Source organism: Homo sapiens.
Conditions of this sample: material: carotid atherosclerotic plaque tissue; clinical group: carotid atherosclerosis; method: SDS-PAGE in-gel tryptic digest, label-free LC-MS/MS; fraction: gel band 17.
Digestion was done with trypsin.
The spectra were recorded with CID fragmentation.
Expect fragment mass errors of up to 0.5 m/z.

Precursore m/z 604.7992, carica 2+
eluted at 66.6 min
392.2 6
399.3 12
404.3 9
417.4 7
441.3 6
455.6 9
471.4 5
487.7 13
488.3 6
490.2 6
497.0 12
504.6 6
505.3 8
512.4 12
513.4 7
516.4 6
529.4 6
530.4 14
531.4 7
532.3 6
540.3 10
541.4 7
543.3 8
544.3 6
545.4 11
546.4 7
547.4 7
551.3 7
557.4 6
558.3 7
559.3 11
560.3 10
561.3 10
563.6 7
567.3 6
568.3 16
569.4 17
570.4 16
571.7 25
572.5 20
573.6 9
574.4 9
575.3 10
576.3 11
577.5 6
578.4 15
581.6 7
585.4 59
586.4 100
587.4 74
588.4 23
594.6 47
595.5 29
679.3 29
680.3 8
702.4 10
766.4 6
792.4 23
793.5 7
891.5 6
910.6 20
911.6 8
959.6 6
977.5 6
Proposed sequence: SETVLTC[Propionamide]ATGR
Estimated confidence: moderate
Neutral mass: 1207.584 Da
Marked peaks:
399.3	b(4)-H2O
404.3	y(4)
417.4	b(4)
497.0	y(9)^2
512.4	b(5)-H2O
530.4	b(5)
578.4	y(5)
679.3	y(6)
680.3	y(6) M+1
792.4	y(7)
793.5	y(7) M+1
891.5	y(8)
959.6	b(9)-H2O
977.5	b(9)